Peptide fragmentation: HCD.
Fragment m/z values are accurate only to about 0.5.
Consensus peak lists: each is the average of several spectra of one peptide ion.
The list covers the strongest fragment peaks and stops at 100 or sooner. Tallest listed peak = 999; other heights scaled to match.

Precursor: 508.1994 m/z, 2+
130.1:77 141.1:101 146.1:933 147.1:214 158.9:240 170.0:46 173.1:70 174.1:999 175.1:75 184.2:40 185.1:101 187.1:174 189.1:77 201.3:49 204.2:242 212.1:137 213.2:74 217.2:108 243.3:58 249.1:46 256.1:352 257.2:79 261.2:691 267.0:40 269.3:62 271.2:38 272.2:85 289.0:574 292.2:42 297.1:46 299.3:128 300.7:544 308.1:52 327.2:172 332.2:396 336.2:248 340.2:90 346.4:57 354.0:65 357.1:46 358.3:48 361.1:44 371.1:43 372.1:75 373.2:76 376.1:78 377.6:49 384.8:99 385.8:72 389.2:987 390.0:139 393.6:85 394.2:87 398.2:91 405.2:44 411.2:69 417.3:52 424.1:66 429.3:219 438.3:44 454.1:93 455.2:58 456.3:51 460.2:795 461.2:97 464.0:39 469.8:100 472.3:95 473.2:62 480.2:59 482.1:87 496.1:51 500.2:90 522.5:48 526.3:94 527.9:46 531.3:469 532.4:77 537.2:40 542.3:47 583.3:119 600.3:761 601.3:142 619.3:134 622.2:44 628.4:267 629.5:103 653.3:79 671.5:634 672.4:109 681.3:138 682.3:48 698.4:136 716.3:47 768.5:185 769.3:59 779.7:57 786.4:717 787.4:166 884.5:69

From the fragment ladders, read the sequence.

The 2+ precursor ion, m/z 508.1994, has neutral mass 1014.384 Da.

y series, read from the C-terminus, beginning at water plus a proton (19.018):
y1 147.1: +128.1 = K/Q
y2 204.2: +57.1 = G
y3 261.2: +57.0 = G
y4 332.2: +71.0 = A
y5 389.2: +57.0 = G
y6 460.2: +71.0 = A
y7 531.3: +71.1 = A
y? 698.4: +167.1 = a gap that this step does not resolve
From the last y ion to the intact peptide (MH+): 317.0 = maybe M + W; order not shown

The steps fix [317.0][167.1]AAGAGG(K/Q), where a mass stands for residues that they leave open.

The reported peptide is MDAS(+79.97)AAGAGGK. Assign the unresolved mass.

MDA weighs 317.105, for the gap of 317.0.
S(+79.97) weighs 166.998, for the gap of 167.1.
Calculated mass 1014.384 Da; observed 1014.384 Da.

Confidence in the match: 0.99
Peak identities:
130.1,y_1-NH3
147.1,y_1
187.1,y_2-NH3
204.2,y_2
261.2,y_3
300.7,y_8-H3PO4++
332.2,y_4
336.2,y_9-H3PO4++
372.1,y_5-NH3
389.2,y_5
390.0,y_5 isotope
460.2,y_6
461.2,y_6 isotope
531.3,y_7
532.4,y_7 isotope
600.3,y_8-H3PO4
601.3,y_8-H3PO4 isotope
671.5,y_9-H3PO4
672.4,y_9-H3PO4 isotope
681.3,y_8-NH3
682.3,y_8-NH3 isotope
698.4,y_8
786.4,y_10-H3PO4
787.4,y_10-H3PO4 isotope